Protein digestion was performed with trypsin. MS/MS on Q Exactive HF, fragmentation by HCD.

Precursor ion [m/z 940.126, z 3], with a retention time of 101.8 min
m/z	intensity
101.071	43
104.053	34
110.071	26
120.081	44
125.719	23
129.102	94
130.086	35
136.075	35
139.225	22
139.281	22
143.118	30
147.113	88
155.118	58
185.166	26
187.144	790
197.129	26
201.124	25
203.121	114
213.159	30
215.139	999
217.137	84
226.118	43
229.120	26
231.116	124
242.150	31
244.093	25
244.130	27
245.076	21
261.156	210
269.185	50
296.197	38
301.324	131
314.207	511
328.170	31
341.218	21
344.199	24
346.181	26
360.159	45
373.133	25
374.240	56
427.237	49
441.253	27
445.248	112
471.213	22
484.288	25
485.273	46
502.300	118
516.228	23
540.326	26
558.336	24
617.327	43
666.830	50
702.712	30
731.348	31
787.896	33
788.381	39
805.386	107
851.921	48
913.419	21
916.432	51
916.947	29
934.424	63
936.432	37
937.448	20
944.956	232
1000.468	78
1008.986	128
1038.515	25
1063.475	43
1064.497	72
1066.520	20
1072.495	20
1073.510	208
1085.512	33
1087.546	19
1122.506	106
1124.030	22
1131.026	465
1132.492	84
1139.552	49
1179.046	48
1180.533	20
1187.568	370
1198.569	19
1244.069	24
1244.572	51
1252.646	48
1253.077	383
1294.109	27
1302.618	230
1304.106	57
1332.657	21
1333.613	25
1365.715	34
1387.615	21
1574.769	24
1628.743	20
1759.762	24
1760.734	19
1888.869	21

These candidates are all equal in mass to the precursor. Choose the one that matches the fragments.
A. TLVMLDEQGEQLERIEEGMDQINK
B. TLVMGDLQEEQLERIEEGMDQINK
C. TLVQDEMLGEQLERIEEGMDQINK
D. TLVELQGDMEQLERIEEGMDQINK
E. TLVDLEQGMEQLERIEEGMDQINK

(A)
Per candidate, the matched b and y ions number 27 for A, 22 for B, 22 for C, 20 for D and 20 for E.

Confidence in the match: near certain
Labelled peaks:
101.071 → Imm-Q
104.053 → Imm-M
129.102 → y1-H2O
130.086 → y1-NH3
147.113 → y1
185.166 → internal LV-CO
187.144 → a2
197.129 → b2-H2O
201.124 → internal LD-CO
203.121 → internal VM-CO
213.159 → internal LV
215.139 → b2
229.120 → internal LD
231.116 → internal VM
242.150 → internal QL
244.093 → internal DQ
244.130 → y2-NH3
245.076 → internal DE
261.156 → y2
296.197 → b3-H2O
314.207 → b3
344.199 → internal LVM
360.159 → internal MLD
373.133 → internal DEQ
374.240 → y3
427.237 → b4-H2O
445.248 → b4
484.288 → y4-H2O
485.273 → y4-NH3
502.300 → y4
540.326 → b5-H2O
558.336 → b5
617.327 → y5
666.830 → y11^2+
731.348 → y12^2+
787.896 → y13^2+
805.386 → y7
851.921 → y14^2+
913.419 → b8-NH3
916.432 → y15^2+
934.424 → y8
936.432 → y16-NH3^2+
944.956 → y16^2+
1000.468 → y17-NH3^2+
1008.986 → y17^2+
1063.475 → y9
1064.497 → y18-H2O^2+
1073.510 → y18^2+
1122.506 → y19-NH3^2+
1131.026 → y19^2+
1179.046 → y20-NH3^2+
1187.568 → y20^2+
1244.069 → y21-H2O^2+
1244.572 → b11
1253.077 → y21^2+
1294.109 → y22-NH3^2+
1302.618 → y22^2+
1332.657 → y11
1574.769 → y13
Looks chimeric with: EASDIILTDDNFTSIVK (2+), giving b5 516.228, y9 1038.515, y10 1139.552, y11 1252.646